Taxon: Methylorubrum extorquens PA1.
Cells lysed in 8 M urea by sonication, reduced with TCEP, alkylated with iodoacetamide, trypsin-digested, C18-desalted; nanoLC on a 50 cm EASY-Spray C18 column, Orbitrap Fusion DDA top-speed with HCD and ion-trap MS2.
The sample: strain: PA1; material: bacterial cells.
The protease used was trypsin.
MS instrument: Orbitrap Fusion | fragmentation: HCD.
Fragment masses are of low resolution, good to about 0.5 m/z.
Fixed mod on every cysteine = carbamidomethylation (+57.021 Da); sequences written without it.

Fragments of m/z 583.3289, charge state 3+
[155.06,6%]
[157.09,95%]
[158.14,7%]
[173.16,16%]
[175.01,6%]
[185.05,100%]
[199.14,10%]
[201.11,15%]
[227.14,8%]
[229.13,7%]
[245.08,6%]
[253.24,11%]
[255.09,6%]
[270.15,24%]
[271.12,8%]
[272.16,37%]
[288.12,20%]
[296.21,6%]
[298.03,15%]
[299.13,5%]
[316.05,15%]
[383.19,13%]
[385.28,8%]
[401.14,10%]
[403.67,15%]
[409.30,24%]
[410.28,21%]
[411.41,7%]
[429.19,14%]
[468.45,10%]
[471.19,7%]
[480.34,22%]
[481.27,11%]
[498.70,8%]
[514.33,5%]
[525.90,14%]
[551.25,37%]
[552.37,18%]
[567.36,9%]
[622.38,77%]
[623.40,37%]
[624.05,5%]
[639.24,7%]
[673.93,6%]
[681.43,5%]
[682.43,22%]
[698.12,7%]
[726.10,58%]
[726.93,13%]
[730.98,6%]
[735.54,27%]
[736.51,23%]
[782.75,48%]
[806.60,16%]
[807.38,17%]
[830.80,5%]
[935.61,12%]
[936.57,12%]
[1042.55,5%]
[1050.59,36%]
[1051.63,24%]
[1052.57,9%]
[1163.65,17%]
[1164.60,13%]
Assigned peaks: y2 +PR at 272.16, y3 +H at 409.30, y4 +A at 480.34, y5 +A at 551.25, y6 +A at 622.38, y7 +I at 735.54, y8 +A at 806.60, y8^2+ at 403.67, y9 +E at 935.61, y9^2+ at 468.45, y10 +D at 1050.59, y10^2+ at 525.90, y11 +L at 1163.65, y13^2+ +SI at 682.43, y14^2+ +S at 726.10, y15^2+ +L at 782.75, b2 +AL at 185.05, b4 +LS at 385.28, y2-NH3 at 255.09, b6-H2O at 567.36, a2 or y1-H2O at 157.09, y5 iso1 at 552.37, y6 iso1 at 623.40, y10 iso1 at 1051.63, y11 iso1 at 1164.60
Candidates, best first:
1. ALLSSILDEAIAAAHPR: 0.99
Theoretical neutral mass: 1746.9628 Da
Intensity explained: 66%
Bonds covered: 13 of 16
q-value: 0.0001
Measured neutral mass: 1746.965 Da
Stretches of unproven order: A1-L2, S5-I6, P16-R17